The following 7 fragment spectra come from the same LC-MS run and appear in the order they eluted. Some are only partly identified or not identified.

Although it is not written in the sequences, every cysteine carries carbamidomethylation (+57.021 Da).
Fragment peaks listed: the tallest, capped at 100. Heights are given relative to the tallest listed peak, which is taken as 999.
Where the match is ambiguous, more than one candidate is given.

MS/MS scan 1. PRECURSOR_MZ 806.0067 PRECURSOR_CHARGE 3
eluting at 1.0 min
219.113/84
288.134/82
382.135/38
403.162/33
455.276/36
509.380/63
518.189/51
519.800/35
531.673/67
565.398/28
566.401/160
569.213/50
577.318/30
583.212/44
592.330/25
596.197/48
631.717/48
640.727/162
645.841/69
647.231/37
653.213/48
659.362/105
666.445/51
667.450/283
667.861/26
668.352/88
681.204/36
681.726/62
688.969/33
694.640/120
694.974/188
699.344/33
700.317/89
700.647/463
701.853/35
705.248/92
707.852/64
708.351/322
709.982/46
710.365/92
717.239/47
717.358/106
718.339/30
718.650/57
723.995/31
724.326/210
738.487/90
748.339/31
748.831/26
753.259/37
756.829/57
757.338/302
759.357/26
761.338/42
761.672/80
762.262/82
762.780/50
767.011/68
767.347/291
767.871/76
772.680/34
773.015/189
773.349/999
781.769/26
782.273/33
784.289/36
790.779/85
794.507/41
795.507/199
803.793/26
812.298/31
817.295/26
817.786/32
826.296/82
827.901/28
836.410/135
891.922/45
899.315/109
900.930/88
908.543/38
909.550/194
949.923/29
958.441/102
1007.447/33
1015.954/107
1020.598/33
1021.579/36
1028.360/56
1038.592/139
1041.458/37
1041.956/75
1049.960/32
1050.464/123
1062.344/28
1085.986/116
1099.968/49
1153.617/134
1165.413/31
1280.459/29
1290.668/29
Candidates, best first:
#1 FAS[Phospho]DDEHDEHDENGATGPVK[Label:2H(4)]R[Label:13C(6)] [0.99]
Elemental formula: C89[13C]6H137[2H]4N30O42P
Protein match: Lupus La protein (SSB, P05455)
Location: 364-384
Protein's organism: Homo sapiens
Measured neutral mass: 2414.998 Da
Annotation: 509.380 (y4); 566.401 (y5); 667.450 (y6); 738.487 (y7); 795.507 (y8); 909.550 (y9); 455.276 (y9 2+); 1038.592 (y10); 519.800 (y10 2+); 1153.617 (y11); 577.318 (y11 2+); 1290.668 (y12); 645.841 (y12 2+); 710.365 (y13 2+); 767.871 (y14 2+); 836.410 (y15 2+); 900.930 (y16 2+); 958.441 (y17 2+); 1015.954 (y18 2+); 219.113 (b2); 701.853 (y13-NH3 2+); 759.357 (y14-NH3 2+); 827.901 (y15-NH3 2+); 891.922 (y16-H2O 2+); 949.923 (y17-NH3 2+); 1007.447 (y18-NH3 2+); 1050.464 (y19-H3PO4 2+); 1085.986 (y20-H3PO4 2+); 288.134 (b3-H3PO4); 403.162 (b4-H3PO4); 518.189 (b5-H3PO4); 647.231 (b6-H3PO4); 784.289 (b7-H3PO4); 899.315 (b8-H3PO4); 1028.360 (b9-H3PO4); 1165.413 (b10-H3PO4); 583.212 (b10-H3PO4 2+); 640.727 (b11-H3PO4 2+); 705.248 (b12-H3PO4 2+); 762.262 (b13-H3PO4 2+); 790.779 (b14-H3PO4 2+); 826.296 (b15-H3PO4 2+); 773.349 (p-H3PO4 3+); 382.135 (internal DEH)

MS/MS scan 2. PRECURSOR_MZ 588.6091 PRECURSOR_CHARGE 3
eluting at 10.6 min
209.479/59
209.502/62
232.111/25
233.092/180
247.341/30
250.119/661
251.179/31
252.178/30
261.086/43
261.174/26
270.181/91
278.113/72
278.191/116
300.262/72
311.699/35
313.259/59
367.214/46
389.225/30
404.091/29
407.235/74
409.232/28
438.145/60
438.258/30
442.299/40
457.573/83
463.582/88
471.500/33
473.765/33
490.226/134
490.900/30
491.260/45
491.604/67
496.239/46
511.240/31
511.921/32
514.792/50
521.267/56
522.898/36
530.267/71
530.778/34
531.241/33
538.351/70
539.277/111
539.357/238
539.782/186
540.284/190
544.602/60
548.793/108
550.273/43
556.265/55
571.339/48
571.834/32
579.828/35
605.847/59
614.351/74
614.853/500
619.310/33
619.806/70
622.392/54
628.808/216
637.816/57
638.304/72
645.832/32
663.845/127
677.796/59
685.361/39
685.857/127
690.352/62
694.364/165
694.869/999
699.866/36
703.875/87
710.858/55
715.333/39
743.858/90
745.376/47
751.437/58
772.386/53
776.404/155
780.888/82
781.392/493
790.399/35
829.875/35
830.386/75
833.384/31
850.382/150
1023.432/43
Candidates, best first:
#1 NYCSLR[Label:13C(6)]DET[Phospho]PER[Label:13C(6)]K[Label:2H(4)] [0.99]
Elemental formula: C56[13C]12H107[2H]4N22O28PS
Protein match: Msx2-interacting protein (SPEN, Q96T58)
Location: 1132-1144
Protein's organism: Homo sapiens
Measured neutral mass: 1762.805 Da
Annotation: 313.259 (y2); 442.299 (y3); 539.357 (y4); 270.181 (y4 2+); 663.845 (y10 2+); 743.858 (y11 2+); 496.239 (y11 3+); 278.113 (b2); 438.145 (b3); 261.174 (y4-H2O 2+); 622.392 (y5-H3PO4); 311.699 (y5-H3PO4 2+); 751.437 (y6-H3PO4); 514.792 (y8-H3PO4 2+); 571.339 (y9-H3PO4 2+); 614.853 (y10-H3PO4 2+); 694.869 (y11-H3PO4 2+); 776.404 (y12-H3PO4 2+); 261.086 (b2-NH3); 250.119 (a2); 389.225 (internal PER[Label:13C(6)])

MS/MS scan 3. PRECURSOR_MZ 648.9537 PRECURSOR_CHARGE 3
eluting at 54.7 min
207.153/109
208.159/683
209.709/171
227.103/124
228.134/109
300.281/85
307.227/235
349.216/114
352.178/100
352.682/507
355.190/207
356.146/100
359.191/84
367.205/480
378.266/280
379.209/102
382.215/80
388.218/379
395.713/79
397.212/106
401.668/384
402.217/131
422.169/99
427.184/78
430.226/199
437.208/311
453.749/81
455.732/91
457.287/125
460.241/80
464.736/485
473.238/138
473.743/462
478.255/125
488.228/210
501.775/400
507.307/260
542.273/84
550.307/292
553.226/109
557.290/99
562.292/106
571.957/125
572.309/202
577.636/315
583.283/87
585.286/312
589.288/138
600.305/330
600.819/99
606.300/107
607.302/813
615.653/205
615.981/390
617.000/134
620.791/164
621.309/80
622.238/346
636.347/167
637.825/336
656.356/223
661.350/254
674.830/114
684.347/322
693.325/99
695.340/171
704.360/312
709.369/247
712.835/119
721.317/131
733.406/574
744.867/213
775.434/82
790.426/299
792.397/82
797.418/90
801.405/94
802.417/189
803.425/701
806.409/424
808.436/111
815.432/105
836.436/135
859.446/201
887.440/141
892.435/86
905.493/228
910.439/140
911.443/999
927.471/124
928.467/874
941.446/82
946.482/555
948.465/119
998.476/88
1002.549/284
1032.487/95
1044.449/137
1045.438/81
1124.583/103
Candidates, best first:
#1 FS[Phospho]K[Label:2H(4)]EEPVSS[Phospho]GPEEAVGK[Label:2H(4)] [0.90]
#2 FS[Phospho]K[Label:2H(4)]EEPVS[Phospho]SGPEEAVGK[Label:2H(4)] [0.05]
Elemental formula: C77H115[2H]8N19O35P2
Protein match: Nucleolar protein 56 (NOP56, O00567)
Location: 562-578
Protein's organism: Homo sapiens
Measured neutral mass: 1943.839 Da
Annotation, taking the likeliest candidate: 208.159 (y2); 307.227 (y3); 378.266 (y4); 507.307 (y5); 636.347 (y6); 733.406 (y7); 367.205 (y7 2+); 790.426 (y8); 395.713 (y8 2+); 1044.449 (y10); 620.791 (y12 2+); 401.668 (b6 2+); 859.446 (y9-H3PO4); 430.226 (y9-H3PO4 2+); 946.482 (y10-H3PO4); 473.743 (y10-H3PO4 2+); 349.216 (b3-H3PO4); 478.255 (b4-H3PO4); 607.302 (b5-H3PO4); 704.360 (b6-H3PO4); 352.682 (b6-H3PO4 2+); 803.425 (b7-H3PO4); 402.217 (b7-H3PO4 2+); 228.134 (internal AVG); 356.146 (internal EEP); 427.184 (internal PEEA)

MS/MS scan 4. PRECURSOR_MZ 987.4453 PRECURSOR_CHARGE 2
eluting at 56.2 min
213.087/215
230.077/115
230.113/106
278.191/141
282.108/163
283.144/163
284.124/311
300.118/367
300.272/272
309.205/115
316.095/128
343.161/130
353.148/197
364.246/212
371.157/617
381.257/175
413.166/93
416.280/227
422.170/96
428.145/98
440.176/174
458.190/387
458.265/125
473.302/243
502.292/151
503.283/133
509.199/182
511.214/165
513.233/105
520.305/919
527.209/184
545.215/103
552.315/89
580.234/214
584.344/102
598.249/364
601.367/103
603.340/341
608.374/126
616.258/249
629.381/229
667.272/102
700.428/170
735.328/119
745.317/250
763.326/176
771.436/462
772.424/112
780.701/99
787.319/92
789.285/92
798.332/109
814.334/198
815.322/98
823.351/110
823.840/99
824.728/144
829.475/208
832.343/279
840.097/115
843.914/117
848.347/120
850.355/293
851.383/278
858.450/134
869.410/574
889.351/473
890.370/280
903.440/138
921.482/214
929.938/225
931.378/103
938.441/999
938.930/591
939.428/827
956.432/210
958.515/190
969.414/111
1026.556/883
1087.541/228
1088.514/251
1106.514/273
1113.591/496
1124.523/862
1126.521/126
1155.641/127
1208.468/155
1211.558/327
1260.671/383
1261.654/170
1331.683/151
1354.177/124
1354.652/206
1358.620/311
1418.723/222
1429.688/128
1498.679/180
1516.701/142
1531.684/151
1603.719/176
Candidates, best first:
#1 SPDASSAFSPASPAT[Phospho]PNGTK[Label:2H(4)] [0.99]
Elemental formula: C80H121[2H]4N22O34P
Protein match: mRNA export factor GLE1 (GLE1, Q53GS7)
Location: 88-107
Protein's organism: Homo sapiens
Measured neutral mass: 1972.876 Da
Annotation: 309.205 (y3); 520.305 (y5); 869.410 (y8); 956.432 (y9); 1124.523 (y11); 1211.558 (y12); 1358.620 (y13); 1429.688 (y14); 1516.701 (y15); 1603.719 (y16); 300.118 (b3); 371.157 (b4); 458.190 (b5); 545.215 (b6); 616.258 (b7); 763.326 (b8); 850.355 (b9); 502.292 (y5-H2O); 503.283 (y5-NH3); 603.340 (y6-H3PO4); 771.436 (y8-H3PO4); 851.383 (y8-H2O); 858.450 (y9-H3PO4); 939.428 (y9-NH3); 1026.556 (y11-H3PO4); 1106.514 (y11-H2O); 1113.591 (y12-H3PO4); 1260.671 (y13-H3PO4); 1331.683 (y14-H3PO4); 1418.723 (y15-H3PO4); 1498.679 (y15-H2O); 282.108 (b3-H2O); 353.148 (b4-H2O); 440.176 (b5-H2O); 527.209 (b6-H2O); 598.249 (b7-H2O); 745.317 (b8-H2O); 832.343 (b9-H2O); 343.161 (a4); 735.328 (a8); 938.441 (p-H3PO4 2+); 213.087 (internal PD); 284.124 (internal PDA)

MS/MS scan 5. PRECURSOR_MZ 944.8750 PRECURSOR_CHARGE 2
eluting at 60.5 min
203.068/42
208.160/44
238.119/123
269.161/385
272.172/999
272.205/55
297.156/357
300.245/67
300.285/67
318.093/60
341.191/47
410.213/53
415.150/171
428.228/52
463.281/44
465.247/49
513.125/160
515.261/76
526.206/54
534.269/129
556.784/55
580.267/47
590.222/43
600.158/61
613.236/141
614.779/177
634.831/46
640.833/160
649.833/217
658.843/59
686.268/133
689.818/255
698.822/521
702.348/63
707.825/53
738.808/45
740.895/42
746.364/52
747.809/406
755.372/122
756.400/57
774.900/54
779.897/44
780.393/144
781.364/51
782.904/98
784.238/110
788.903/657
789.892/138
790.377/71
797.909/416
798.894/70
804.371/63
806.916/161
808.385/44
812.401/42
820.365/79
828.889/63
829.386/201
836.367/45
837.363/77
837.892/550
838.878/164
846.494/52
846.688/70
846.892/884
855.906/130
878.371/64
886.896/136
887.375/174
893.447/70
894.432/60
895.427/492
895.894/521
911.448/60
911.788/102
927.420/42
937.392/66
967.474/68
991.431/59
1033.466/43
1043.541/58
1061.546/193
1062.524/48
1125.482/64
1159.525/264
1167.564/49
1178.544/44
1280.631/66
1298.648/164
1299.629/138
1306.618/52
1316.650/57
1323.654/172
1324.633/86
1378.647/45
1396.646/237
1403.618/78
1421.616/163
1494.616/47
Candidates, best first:
#1 NS[Phospho]LPAS[Phospho]PAHQLSSS[Phospho]PR [0.98]
Elemental formula: C69H116N23O33P3
Protein match: Histone-lysine N-methyltransferase, H3 lysine-79 specific (DOT1L, Q8TEK3)
Location: 996-1011
Protein's organism: Homo sapiens
Measured neutral mass: 1887.735 Da
Annotation: 272.172 (y2); 526.206 (y4); 613.236 (y5); 991.431 (y8); 1159.525 (y10); 580.267 (y10 2+); 1494.616 (y13); 747.809 (y13 2+); 341.191 (y3-H3PO4); 428.228 (y4-H3PO4); 515.261 (y5-H3PO4); 756.400 (y7-H3PO4); 836.367 (y7-H2O); 1061.546 (y10-H3PO4); 614.779 (y11-H3PO4 2+); 1396.646 (y13-H3PO4); 698.822 (y13-H3PO4 2+); 738.808 (y13-H2O 2+); 755.372 (y14-H3PO4 2+); 297.156 (b3-H3PO4); 465.247 (b5-H3PO4); 937.392 (b9-H3PO4); 1178.544 (b11-H3PO4); 895.894 (p-H3PO4 2+)

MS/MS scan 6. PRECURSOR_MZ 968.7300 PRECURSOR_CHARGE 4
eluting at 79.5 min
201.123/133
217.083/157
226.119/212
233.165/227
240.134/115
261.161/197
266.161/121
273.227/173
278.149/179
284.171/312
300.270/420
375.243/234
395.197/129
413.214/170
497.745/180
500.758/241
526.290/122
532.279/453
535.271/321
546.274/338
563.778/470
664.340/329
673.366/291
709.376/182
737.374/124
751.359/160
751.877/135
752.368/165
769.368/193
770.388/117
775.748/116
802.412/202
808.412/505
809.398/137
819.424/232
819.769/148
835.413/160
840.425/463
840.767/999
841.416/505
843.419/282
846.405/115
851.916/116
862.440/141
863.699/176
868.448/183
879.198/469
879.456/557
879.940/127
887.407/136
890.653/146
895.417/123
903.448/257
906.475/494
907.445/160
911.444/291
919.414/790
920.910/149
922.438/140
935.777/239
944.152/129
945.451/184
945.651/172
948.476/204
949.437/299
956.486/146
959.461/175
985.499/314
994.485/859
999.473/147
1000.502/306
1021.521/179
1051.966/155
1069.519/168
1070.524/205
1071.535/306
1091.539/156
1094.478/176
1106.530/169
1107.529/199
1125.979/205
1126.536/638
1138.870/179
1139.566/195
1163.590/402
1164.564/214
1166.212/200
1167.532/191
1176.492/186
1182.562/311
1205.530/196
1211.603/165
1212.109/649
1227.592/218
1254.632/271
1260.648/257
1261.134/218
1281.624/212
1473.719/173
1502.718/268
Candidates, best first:
#1 IFPPETSAS[Phospho]VAATPPPSTASAPAAVNSSASADK[Label:2H(4)]PLSNM[Oxidation]K[Label:2H(4)] [0.55]
#2 IFPPETSASVAAT[Phospho]PPPSTASAPAAVNSSASADK[Label:2H(4)]PLSNM[Oxidation]K[Label:2H(4)] [0.15]
#3 IFPPETS[Phospho]ASVAATPPPSTASAPAAVNSSASADK[Label:2H(4)]PLSNM[Oxidation]K[Label:2H(4)] [0.15]
#4 IFPPET[Phospho]SASVAATPPPSTASAPAAVNSSASADK[Label:2H(4)]PLSNM[Oxidation]K[Label:2H(4)] [0.05]
Protein match: Poly [ADP-ribose] polymerase 1 (PARP1, P09874)
Location: 356-394
Protein's organism: Homo sapiens
Measured neutral mass: 3870.891 Da
Annotation, taking the likeliest candidate: 709.376 (y6); 1473.719 (y14); 737.374 (y14 2+); 906.475 (y18 2+); 985.499 (y20 2+); 1071.535 (y22 2+); 1163.590 (y24 2+); 1212.109 (y25 2+); 808.412 (y25 3+); 1260.648 (y26 2+); 840.767 (y26 3+); 261.161 (b2); 843.419 (b8); 395.197 (y3-NH3); 1254.632 (b13-H3PO4); 233.165 (a2); 240.134 (internal APA)

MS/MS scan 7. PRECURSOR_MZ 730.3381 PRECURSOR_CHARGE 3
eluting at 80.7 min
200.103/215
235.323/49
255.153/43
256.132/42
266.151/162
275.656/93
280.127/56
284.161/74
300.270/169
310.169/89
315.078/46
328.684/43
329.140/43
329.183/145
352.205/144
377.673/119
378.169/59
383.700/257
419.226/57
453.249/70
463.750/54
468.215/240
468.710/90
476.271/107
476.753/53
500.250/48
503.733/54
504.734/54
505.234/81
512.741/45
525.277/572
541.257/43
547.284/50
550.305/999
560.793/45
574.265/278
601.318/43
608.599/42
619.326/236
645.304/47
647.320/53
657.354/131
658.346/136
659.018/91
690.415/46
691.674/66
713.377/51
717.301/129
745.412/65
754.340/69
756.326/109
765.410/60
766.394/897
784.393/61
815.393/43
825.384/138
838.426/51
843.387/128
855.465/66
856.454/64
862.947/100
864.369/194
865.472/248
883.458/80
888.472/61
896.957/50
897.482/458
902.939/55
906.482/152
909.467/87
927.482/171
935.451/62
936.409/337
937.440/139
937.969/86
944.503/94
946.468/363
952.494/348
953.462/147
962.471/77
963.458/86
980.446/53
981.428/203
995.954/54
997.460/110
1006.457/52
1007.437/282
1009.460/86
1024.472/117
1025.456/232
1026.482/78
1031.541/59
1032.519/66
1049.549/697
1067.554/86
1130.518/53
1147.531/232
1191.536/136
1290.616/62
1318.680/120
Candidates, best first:
#1 QAPFR[Label:13C(6)]S[Phospho]PTAPSVFS[Phospho]PTGNR[Label:13C(6)] [0.98]
Elemental formula: C77[13C]12H139N27O33P2
Protein match: Negative elongation factor A (NELFA, Q9H3P2)
Location: 220-238
Protein's organism: Homo sapiens
Measured neutral mass: 2187.992 Da
Annotation: 352.205 (y3); 453.249 (y4); 550.305 (y5); 275.656 (y5 2+); 717.301 (y6); 864.369 (y7); 1147.531 (y10); 574.265 (y10 2+); 200.103 (b2); 619.326 (y6-H3PO4); 310.169 (y6-H3PO4 2+); 766.394 (y7-H3PO4); 383.700 (y7-H3PO4 2+); 865.472 (y8-H3PO4); 952.494 (y9-H3PO4); 476.753 (y9-H3PO4 2+); 1049.549 (y10-H3PO4); 1130.518 (y10-NH3); 525.277 (y10-H3PO4 2+); 560.793 (y11-H3PO4 2+); 1318.680 (y13-H3PO4); 946.468 (y17-H3PO4 2+); 280.127 (b3-NH3); 756.326 (b6-NH3); 378.169 (b6-H2O 2+); 944.503 (b9-H3PO4); 1024.472 (b9-H2O); 1025.456 (b9-NH3); 512.741 (b9-H2O 2+); 256.132 (internal APS); 266.151 (internal PSV-H2O); 284.161 (internal PSV)

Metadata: Taxonomy: Homo sapiens. Recorded for this sample: strain: Jurkat (CD22BBz CAR clone) co-incubated with NALM6; material: cells; time: 15 min co-incubation; extract: phosphopeptides (TiO2 and Fe-NTA enrichment); fraction: high pH fraction 5. The proteins had been digested by trypsin. Precursors were fragmented using HCD; instrument: Q Exactive HF-X.